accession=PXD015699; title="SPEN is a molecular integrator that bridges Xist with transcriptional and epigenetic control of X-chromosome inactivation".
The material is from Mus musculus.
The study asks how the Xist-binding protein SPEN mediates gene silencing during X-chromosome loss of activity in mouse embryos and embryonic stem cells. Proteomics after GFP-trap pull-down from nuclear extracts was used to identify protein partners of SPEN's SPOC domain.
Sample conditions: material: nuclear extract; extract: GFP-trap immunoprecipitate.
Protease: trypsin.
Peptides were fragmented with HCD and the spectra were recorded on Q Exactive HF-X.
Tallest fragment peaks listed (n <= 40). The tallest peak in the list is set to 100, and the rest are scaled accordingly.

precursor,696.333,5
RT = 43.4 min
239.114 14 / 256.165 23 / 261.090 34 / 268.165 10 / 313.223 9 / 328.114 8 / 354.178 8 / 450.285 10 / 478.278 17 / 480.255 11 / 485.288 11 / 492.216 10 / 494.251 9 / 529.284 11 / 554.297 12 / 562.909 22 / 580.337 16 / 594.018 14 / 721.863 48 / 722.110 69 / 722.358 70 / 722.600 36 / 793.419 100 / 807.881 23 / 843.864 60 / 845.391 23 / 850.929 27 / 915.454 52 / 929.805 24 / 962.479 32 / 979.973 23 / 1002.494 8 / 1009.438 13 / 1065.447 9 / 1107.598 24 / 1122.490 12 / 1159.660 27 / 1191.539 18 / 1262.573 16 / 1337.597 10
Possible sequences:
  LGGLHFPKEQPQQTVMPDHSQSASHMETTMK: 90%
Modified residues: none
Chemical formula: C148H233N43O48S3
Monoisotopic mass: 3476.6275 Da
Explained intensity: 22%
Backbone bonds with an ion: 8 of 30
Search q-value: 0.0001
From protein: THO complex subunit 5 homolog (Thoc5, Q8BKT7)
Organism: Mus musculus
Order taken from the database: L1-H5, F6-Q10, P11-Q13, T14-M16, P17-D18, S20-Q21, S22-E27, T28-K31
Peak annotations:
480.255 y4
1122.490 y10
1337.597 y12
492.216 y13^3+
843.864 y15^2+
562.909 y15^3+
1009.438 y18^2+
478.278 b5
1107.598 b10
554.297 b10^2+
1002.494 b18^2+
450.285 a5
354.178 int. QPQ